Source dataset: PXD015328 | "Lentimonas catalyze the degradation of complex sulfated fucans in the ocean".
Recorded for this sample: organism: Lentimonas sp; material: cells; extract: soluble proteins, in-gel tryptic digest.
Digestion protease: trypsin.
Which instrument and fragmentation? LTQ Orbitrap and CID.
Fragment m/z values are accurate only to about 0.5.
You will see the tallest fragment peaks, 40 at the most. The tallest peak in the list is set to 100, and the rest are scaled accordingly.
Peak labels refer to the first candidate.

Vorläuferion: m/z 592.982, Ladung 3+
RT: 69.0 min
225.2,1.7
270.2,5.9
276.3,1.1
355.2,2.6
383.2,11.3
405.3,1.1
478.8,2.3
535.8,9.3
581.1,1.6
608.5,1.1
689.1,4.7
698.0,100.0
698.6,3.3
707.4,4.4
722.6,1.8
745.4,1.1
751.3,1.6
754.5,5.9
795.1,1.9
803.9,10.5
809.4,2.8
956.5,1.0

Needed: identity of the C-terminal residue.
R (arginine).

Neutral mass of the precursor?
1775.924 Da, i.e. (m/z − 1.00728) × 3.

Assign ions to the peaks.
809.4 = y7 | 956.5 = y8 +F | 478.8 = y8^2+ | 535.8 = y9^2+ +N | 698.0 = y12^2+ +PQV | 754.5 = y13^2+ +I | 803.9 = y14^2+ +V | 270.2 = b3 +GIV | 383.2 = b4 +I | 707.4 = b7 +PQV | 355.2 = a4

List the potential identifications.
1. GIVIPQVNFSGM[Oxidation]ELTR (0.99)

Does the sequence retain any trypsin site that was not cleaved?
No, none.